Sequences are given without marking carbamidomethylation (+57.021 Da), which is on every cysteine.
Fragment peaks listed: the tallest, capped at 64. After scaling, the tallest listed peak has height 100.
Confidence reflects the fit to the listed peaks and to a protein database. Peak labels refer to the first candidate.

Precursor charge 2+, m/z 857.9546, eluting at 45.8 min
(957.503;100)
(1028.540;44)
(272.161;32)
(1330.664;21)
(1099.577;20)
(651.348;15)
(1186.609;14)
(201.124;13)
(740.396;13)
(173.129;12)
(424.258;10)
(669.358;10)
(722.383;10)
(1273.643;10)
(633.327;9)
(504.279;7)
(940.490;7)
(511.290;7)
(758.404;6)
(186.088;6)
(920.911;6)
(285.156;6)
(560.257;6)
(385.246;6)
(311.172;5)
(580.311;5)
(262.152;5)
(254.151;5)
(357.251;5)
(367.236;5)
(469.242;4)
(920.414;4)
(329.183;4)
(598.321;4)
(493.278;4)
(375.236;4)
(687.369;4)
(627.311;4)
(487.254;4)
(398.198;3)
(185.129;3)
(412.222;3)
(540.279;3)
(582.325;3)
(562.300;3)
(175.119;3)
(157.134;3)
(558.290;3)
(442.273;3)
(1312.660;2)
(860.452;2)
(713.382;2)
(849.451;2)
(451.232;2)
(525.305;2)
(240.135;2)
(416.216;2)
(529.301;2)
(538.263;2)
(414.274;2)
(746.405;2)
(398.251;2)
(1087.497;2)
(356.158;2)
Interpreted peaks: y1 +R 175.119 | y2 +S 262.152 | y3 +L 375.236 | y4 +E 504.279 | y5 +E 633.327 | y6 +L 746.405 | y7 +N 860.452 | y8 +P 957.503 | y9 +A 1028.540 | y10 +A 1099.577 | y11 +S 1186.609 | y12 +S 1273.643 | y13 +G 1330.664 | y14(2+) +L 722.383 | b2 +SI 201.124 | b3 +A 272.161 | b4 +L 385.246 | b6 +GS 529.301 | b8 +SA 687.369 | b9 +A 758.404 | y4-17 487.254 | y13-18 1312.660 | b3-18 254.151 | b4-18 367.236 | b5-18 424.258 | b6-18 511.290 | b7-18 598.321 | b8-18 669.358 | b9-18 740.396 | a2 173.129 | a4 357.251 | int(IA-28) 157.134 | int(IA) 185.129 | int(AAP) 240.135 | int(ALGS) 329.183
Match: SIALGSSAAPNLEELSR - near certain
Modifications: none
Formula: C72H123N21O27
Calculated mass: 1713.8897 Da
Protein: Calcium-activated chloride channel regulator 2 (CLCA2, Q9UQC9)
Location: 442-458
Taxon: Homo sapiens

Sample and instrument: This sample is of Homo sapiens origin. MS/MS fragmentation: HCD.